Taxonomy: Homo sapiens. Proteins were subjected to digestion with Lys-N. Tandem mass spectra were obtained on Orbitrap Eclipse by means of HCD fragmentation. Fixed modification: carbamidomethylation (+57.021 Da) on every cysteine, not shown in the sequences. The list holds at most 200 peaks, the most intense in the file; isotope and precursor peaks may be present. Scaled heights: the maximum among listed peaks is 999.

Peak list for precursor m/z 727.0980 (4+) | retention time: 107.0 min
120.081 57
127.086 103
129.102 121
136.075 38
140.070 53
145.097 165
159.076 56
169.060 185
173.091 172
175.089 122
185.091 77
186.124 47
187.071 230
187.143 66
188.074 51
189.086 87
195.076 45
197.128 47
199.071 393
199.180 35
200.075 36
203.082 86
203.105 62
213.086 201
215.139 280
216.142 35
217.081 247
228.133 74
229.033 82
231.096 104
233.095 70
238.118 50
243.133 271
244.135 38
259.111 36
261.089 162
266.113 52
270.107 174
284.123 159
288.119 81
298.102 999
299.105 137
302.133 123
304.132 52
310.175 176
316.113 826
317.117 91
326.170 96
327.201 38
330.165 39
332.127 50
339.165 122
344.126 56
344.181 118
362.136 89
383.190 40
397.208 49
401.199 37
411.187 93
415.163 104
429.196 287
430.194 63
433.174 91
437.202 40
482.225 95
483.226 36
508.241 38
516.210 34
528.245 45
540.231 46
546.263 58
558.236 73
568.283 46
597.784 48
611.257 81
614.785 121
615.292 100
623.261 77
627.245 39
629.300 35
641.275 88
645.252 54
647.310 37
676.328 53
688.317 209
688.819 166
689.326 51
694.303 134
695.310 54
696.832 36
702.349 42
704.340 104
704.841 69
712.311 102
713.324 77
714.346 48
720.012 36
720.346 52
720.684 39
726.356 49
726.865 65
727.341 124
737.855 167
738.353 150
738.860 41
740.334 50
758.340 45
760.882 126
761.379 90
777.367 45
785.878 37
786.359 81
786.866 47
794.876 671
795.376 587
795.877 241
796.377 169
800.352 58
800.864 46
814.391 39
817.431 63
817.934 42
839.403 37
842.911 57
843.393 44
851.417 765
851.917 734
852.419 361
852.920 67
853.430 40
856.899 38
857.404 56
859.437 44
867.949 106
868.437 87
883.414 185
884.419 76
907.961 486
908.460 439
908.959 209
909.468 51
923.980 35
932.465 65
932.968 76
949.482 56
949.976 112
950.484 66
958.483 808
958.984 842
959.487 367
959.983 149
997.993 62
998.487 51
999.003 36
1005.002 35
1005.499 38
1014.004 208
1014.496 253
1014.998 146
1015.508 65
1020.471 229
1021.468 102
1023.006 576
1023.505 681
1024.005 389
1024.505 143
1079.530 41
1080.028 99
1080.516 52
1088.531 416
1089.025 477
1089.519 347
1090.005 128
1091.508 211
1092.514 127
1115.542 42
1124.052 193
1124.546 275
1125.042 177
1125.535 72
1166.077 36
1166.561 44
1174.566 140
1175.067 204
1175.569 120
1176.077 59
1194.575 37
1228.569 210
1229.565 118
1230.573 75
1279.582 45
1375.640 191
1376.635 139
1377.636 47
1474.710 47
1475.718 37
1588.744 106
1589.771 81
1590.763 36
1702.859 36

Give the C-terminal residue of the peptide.
The residue is tyrosine (Y).

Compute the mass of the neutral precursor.
2904.363 Da, from (m/z − 1.00728) × 4.

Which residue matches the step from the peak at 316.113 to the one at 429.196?
The spacing of 113.083 matches leucine or isoleucine (L/I), whose residue mass is 113.084.

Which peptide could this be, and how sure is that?
[+42.0106]-GSELETAMETLINVFHAHSGKEGDKY, near certain

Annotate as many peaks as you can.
{"310.175": "y(2) +KY", "482.225": "y(4) +GD", "883.414": "y(8)", "1020.471": "y(9) +H", "1091.508": "y(10) +A", "546.263": "y(10)^2", "1228.569": "y(11) +H", "614.785": "y(11)^2", "1375.640": "y(12) +F", "688.317": "y(12)^2", "1474.710": "y(13) +V", "737.855": "y(13)^2", "1588.744": "y(14) +N", "794.876": "y(14)^2", "851.417": "y(15)^2 +I", "907.961": "y(16)^2 +L", "958.483": "y(17)^2 +T", "1023.006": "y(18)^2 +E", "1088.531": "y(19)^2 +M", "1124.052": "y(20)^2 +A", "1174.566": "y(21)^2 +T", "187.071": "b(2) +[+42.0106]-GS", "316.113": "b(3) +E", "429.196": "b(4) +L", "558.236": "b(5) +E", "785.878": "y(14)-H2O^2", "786.359": "y(14)-NH3^2", "842.911": "y(15)-NH3^2", "949.482": "y(17)-H2O^2", "949.976": "y(17)-NH3^2", "1014.004": "y(18)-H2O^2", "1079.530": "y(19)-H2O^2", "169.060": "b(2)-H2O", "298.102": "b(3)-H2O", "411.187": "b(4)-H2O", "540.231": "b(5)-H2O", "641.275": "b(6)-H2O", "712.311": "b(7)-H2O", "159.076": "a(2)", "288.119": "a(3)", "401.199": "a(4)", "145.097": "internal TA-CO", "173.091": "internal TA", "186.124": "internal GK", "187.143": "internal TL-CO", "189.086": "internal SE-CO", "197.128": "internal TL-H2O", "199.071": "internal SE-H2O", "213.086": "internal ET-H2O", "215.139": "internal TL", "217.081": "internal SE", "228.133": "internal IN", "231.096": "internal ET", "233.095": "internal ME-CO", "243.133": "internal EL", "261.089": "internal ME", "284.123": "internal ETA-H2O", "302.133": "internal ETA", "304.132": "internal TAM", "326.170": "internal LET-H2O", "327.201": "internal INV", "330.165": "internal SEL", "332.127": "internal AME", "344.126": "internal MET-H2O", "344.181": "internal LET", "362.136": "internal MET", "430.194": "internal KEGD", "433.174": "internal ETAM", "120.081": "imm F", "136.075": "imm Y", "188.074": "b(2) 13C", "200.075": "internal SE-H2O 13C", "216.142": "internal TL 13C", "244.135": "internal EL 13C", "299.105": "b(3)-H2O 13C", "317.117": "b(3) 13C", "483.226": "y(4) 13C", "615.292": "y(11)^2 13C", "688.819": "y(12)^2 13C", "689.326": "y(12)^2 13C2", "738.353": "y(13)^2 13C", "738.860": "y(13)^2 13C2", "786.866": "y(14)-NH3^2 13C", "795.376": "y(14)^2 13C", "795.877": "y(14)^2 13C2", "796.377": "y(14)^2 13C3", "851.917": "y(15)^2 13C", "852.419": "y(15)^2 13C2", "852.920": "y(15)^2 13C3", "884.419": "y(8) 13C", "908.460": "y(16)^2 13C", "908.959": "y(16)^2 13C2", "909.468": "y(16)^2 13C3", "950.484": "y(17)-NH3^2 13C", "958.984": "y(17)^2 13C", "959.487": "y(17)^2 13C2", "959.983": "y(17)^2 13C3", "1021.468": "y(9) 13C", "1023.505": "y(18)^2 13C", "1024.005": "y(18)^2 13C2", "1024.505": "y(18)^2 13C3", "1080.028": "y(19)-H2O^2 13C", "1089.025": "y(19)^2 13C", "1089.519": "y(19)^2 13C2", "1092.514": "y(10) 13C", "1124.546": "y(20)^2 13C", "1125.042": "y(20)^2 13C2", "1125.535": "y(20)^2 13C3", "1175.067": "y(21)^2 13C", "1175.569": "y(21)^2 13C2", "1176.077": "y(21)^2 13C3", "1229.565": "y(11) 13C", "1230.573": "y(11) 13C2", "1376.635": "y(12) 13C", "1377.636": "y(12) 13C2", "1475.718": "y(13) 13C"}

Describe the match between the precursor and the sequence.
The calculated m/z comes out at 727.0973, for an error of +1.0 ppm.

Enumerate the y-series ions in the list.
y2, y4, y8, y9, y10, y11, y12, y13, y14, y15, y16, y17, y18, y19, y20 and y21.